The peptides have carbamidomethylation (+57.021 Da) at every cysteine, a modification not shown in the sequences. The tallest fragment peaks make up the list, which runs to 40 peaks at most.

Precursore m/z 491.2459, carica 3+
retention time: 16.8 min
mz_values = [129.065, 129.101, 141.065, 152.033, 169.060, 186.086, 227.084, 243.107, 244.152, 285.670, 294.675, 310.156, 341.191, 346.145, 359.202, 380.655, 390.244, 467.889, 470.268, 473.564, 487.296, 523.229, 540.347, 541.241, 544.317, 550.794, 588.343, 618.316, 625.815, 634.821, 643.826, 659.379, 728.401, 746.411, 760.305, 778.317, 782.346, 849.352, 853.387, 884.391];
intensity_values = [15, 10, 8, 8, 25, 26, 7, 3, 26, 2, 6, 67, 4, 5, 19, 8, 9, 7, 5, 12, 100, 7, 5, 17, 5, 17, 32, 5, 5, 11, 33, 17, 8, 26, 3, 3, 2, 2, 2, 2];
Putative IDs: {"GQGEK[Biotin]SATPSRK": 0.90}
Chemical formula: C60H102N20O21S | Calculated monoisotopic mass: 1470.7249 Da | Precursor error: -6.1 ppm | Matched intensity: 67% | Backbone bonds with an ion: 8 of 11 | Protein: Ran GTPase-activating protein 1 (RANGAP1, P46060) | Position in protein: 402-413 | Organism: Homo sapiens | Residues the ladder does not order: G1-Q2, S10-K12
Assignments: 487.296 is y4, 643.826 is y10(2+), 588.343 is y5, 746.411 is y7, 244.152 is y4(2+), 186.086 is b2, 169.060 is b2-NH3, 659.379 is y6, 541.241 is internal GEK[Biotin], 550.794 is y8(2+), 634.821 is y10-H2O(2+), 129.101 is y1-H2O, 390.244 is y3, 728.401 is y7-H2O, 523.229 is internal GEK[Biotin]-H2O, 294.675 is y5(2+), 470.268 is y4-NH3, 341.191 is internal PSR, 243.107 is b3, 884.391 is b7, 285.670 is y5-H2O(2+)

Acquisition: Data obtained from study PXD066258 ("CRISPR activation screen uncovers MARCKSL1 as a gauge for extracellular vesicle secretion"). Sample origin: Homo sapiens. TurboID streptavidin pull-down gel bands; reduction, alkylation, in-gel trypsin digestion. The enzyme used for digestion was trypsin. These are HCD spectra.